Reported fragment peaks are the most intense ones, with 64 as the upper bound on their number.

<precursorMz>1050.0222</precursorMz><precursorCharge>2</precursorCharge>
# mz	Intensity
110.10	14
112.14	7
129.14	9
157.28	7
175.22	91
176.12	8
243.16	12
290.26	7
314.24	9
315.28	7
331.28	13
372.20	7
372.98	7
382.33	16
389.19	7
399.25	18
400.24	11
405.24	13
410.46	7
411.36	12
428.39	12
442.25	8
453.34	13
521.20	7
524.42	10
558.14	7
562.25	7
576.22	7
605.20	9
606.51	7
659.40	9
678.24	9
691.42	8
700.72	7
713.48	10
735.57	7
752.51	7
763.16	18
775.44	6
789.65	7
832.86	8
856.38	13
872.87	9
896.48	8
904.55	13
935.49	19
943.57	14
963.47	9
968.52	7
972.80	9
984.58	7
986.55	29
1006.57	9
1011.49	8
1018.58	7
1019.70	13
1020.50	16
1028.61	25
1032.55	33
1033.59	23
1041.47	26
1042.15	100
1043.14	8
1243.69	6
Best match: RIEAVTGEGAMATVHAQSDR, 90%
Molecular formula: C85H143N29O31S; Precursor error: +3.5 ppm; Matched intensity: 24%; Bonds covered: 6 of 19; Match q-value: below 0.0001; Precursor neutral mass: 2098.030 Da; Order not shown by the fragments: R1-E3, A4-E8, G9-V14, A16-S18
Fragment assignments: Imm-H (110.10); a1 (129.14); y1 (175.22); y2 (290.26); b3-NH3 (382.33); b3 (399.25); a4 (442.25); b4-NH3 (453.34); y5 (576.22); y6 (713.48); b8 (856.38); y12 (1243.69)

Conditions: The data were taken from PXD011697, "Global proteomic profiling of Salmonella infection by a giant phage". The sample was obtained from Salmonella phage SPN3US. Sample conditions: material: cells; medium: M9CA medium with glucose. Digestion: trypsin. Mass spectrometer used: Orbitrap Fusion Lumos. Fragment tolerance: 0.5 m/z.